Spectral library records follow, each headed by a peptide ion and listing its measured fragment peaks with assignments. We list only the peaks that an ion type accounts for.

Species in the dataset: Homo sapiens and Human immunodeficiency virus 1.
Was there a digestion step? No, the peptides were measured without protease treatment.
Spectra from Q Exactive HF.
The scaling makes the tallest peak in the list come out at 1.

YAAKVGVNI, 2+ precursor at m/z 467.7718
72.081[0.38] = immonium V;84.081[0.25] = immonium K-NH3;86.097[1.00] = immonium L/I;132.102[0.11] = y1;136.076[0.70] = immonium Y;
200.140[0.05] = AK internal;207.113[0.38] = a2;229.118[0.05] = y2-NH3;235.108[0.19] = b2;246.145[0.06] = y2;
384.261[0.02] = KVGV internal;533.309[0.02] = b5;629.399[0.03] = y6;689.398[0.02] = b7;700.435[0.15] = y7;
771.473[0.06] = y8
Posterior probability: 99%

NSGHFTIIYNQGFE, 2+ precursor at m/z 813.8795
120.081[0.76] = immonium F;130.050[0.36] = y1-H2O;136.076[0.62] = immonium Y;148.060[0.29] = y1;177.102[0.19] = GF-CO internal;
186.087[0.08] = QG internal;205.097[0.20] = GF internal;243.109[0.25] = NQ internal;277.118[0.09] = y2-H2O;278.113[0.21] = YN internal;
295.129[0.49] = y2;300.130[0.13] = NQG internal;333.156[0.08] = QGF internal;352.150[0.09] = y3;396.162[0.18] = b4;
406.172[0.17] = YNQ internal;447.199[0.07] = NQGF internal;462.198[0.16] = y4-H2O;480.209[0.13] = y4;543.230[0.16] = b5;
594.252[0.09] = y5;626.268[0.13] = b6-H2O;644.279[0.29] = b6;729.367[0.10] = a7;739.352[0.38] = b7-H2O;
757.362[0.62] = b7;842.449[0.09] = a8;852.434[0.12] = b8-H2O;853.425[0.14] = b8-NH3;870.445[1.00] = b8;
1015.496[0.12] = b9-H2O;1033.507[0.45] = b9;1147.549[0.21] = b10;1315.603[0.09] = b12-NH3;1332.629[0.33] = b12
Posterior probability: 99%

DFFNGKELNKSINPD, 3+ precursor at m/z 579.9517
120.081[0.74] = immonium F;173.129[0.06] = SI-CO internal;201.123[0.07] = SI internal;213.087[0.07] = y2-H2O;231.098[1.00] = y2;
235.108[0.93] = a2;262.119[0.05] = FN internal;263.103[0.24] = b2;345.141[0.06] = y3;467.226[0.05] = b8-H2O++;
787.398[0.04] = y7;838.374[0.05] = b7;1029.521[0.04] = y9;1157.624[0.04] = y10;1262.618[0.04] = b11-H2O;
1328.681[0.09] = y12;1458.728[0.05] = y13-NH3;1475.752[0.24] = y13;1507.755[0.08] = b13
Posterior probability: 99%

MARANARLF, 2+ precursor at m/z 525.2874
86.097[0.32] = immonium L/I;104.053[0.04] = immonium M;120.081[0.11] = immonium F;166.086[0.07] = y1;175.090[0.02] = a2;
203.085[0.01] = b2;620.353[0.01] = y5;691.390[0.02] = y6;754.379[0.04] = b7-NH3;771.404[0.06] = b7;
830.463[0.01] = y7-NH3;867.463[0.01] = b8-NH3;1049.569[1.00] = parent
Posterior probability: 99%

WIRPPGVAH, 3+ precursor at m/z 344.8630
72.080[0.11] = immonium V;86.097[0.80] = immonium L/I;110.071[0.49] = immonium H;156.077[1.00] = y1;159.092[0.34] = immonium W;
209.103[0.04] = y2-H2O;227.114[0.16] = y2;270.192[0.06] = IR internal;272.176[0.05] = a2;383.203[0.06] = y4;
422.240[0.02] = PPGVA internal;480.256[0.04] = y5;577.309[0.14] = y6;733.410[0.11] = y7;846.493[0.49] = y8
Posterior probability: 99%